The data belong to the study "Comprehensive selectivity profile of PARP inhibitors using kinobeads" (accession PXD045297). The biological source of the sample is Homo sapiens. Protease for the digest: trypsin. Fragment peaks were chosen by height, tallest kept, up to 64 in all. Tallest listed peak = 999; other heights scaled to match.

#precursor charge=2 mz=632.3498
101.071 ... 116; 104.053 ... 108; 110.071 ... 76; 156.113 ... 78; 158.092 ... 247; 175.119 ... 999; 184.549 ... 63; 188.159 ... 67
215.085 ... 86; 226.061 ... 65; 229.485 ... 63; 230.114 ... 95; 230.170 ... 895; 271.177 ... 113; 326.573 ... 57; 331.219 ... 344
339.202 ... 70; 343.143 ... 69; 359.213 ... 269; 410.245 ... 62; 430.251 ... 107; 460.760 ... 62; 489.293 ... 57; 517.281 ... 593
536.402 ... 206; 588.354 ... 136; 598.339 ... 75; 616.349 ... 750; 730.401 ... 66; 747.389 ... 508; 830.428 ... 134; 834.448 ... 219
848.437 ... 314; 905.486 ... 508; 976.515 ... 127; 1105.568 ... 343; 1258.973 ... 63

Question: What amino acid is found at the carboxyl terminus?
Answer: Arginine, i.e. R.

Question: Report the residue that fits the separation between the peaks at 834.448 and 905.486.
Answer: The spacing comes out at 71.038. That corresponds to alanine (A), residue mass 71.037.

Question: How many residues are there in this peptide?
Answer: Residues: 9.

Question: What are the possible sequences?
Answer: [TMT6plex]-EASVMTQLR [high, 99%]

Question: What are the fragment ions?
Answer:
- y1, 175.12
- y7, 834.45
- y8, 905.49
- b1, 359.21
- b2, 430.25
- b3, 517.28
- b4, 616.35
- b5, 747.39
- b6, 848.44
- y1-NH3, 158.09
- y2-NH3, 271.18
- b4-H2O, 598.34
- b6-H2O, 830.43
- a1, 331.22
- a4, 588.35
- int. TQ, 230.11
- imm. Q, 101.07
- imm. M, 104.05
- whole tag, 230.17

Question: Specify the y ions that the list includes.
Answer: y1, y7 and y8.

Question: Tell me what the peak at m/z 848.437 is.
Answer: m/z 848.437, ion b6, the first 6 residues (EASVMT), charge 1+.

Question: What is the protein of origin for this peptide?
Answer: Tyrosine-protein kinase CSK (CSK, P41240), residues 236 to 244.